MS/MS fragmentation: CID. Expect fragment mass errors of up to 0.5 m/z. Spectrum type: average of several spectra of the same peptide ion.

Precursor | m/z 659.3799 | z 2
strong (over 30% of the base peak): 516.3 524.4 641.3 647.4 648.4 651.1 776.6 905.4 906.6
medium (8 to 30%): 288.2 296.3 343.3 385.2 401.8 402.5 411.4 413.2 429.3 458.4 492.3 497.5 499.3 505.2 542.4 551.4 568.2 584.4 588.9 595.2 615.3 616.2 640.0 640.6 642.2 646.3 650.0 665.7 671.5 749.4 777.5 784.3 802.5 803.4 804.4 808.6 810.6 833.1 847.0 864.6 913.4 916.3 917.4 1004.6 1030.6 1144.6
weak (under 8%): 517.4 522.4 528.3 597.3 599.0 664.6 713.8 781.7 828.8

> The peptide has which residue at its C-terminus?
Arginine, written R.

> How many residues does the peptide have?
Residues: 11.

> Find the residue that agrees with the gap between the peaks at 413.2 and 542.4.
Gap 129.2: glutamate (E), residue mass 129.0.

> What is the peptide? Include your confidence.
ISLVELFNNIR (0.99)

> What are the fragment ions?
mz,ion
288.2,y2
296.3,b3-H2O
385.2,y3-NH3 or a4
402.5,y3
413.2,b4
499.3,y4-NH3
516.3,y4
517.4,y4 iso1
524.4,b5-H2O
542.4,b5
776.6,y6
777.5,y6 iso1
802.5,b7
803.4,b7 iso1
905.4,y7
1004.6,y8
1030.6,b9